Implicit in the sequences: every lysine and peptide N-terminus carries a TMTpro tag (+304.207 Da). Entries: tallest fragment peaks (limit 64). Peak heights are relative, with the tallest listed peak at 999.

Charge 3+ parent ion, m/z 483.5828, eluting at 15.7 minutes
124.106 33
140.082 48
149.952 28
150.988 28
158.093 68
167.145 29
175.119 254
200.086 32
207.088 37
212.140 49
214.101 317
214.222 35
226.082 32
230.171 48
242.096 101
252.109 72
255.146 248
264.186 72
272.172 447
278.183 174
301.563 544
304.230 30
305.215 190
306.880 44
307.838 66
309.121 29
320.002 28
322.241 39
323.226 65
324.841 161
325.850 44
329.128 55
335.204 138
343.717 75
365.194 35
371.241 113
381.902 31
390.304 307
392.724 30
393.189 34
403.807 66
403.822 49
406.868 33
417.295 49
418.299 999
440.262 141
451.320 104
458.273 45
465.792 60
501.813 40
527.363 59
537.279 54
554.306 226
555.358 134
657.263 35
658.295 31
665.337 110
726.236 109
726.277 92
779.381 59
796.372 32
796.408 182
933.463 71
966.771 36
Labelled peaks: 175.119 [y1 +R]; 272.172 [y2 +P]; 371.241 [y3 +V]; 418.299 [b1 +L]; 555.358 [b2 +H]; 278.183 [b2²⁺]; 335.204 [b3²⁺ +N]; 158.093 [y1-NH3]; 255.146 [y2-NH3]; 440.262 [y4-H3PO4]; 554.306 [y5-H3PO4]; 796.408 [y7-H3PO4]; 933.463 [y8-H3PO4]; 390.304 [a1]; 527.363 [a2]; 252.109 [HN internal]; 305.215 [cleaved tag]
What it could be:
  LHNQNS[Phospho]VPR - near certain, 99%
Chemical formula: C52[13C]7H99N18[15N]2O20P; Monoisotopic mass: 1447.7258 Da; Backbone bonds with an ion: 6 of 8; Source protein: Golgin subfamily A member 3 (Golga3, P55937); Organism: Mus musculus; Precursor neutral mass: 1447.727 Da; Order not fixed by the main ion series: Q4-S6

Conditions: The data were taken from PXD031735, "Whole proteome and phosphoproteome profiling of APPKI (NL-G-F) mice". Biological source: Mus musculus. Experimental condition: material: brain. Digestion was done with trypsin. Mass spectrometer: Q Exactive HF. Fragmentation method: HCD.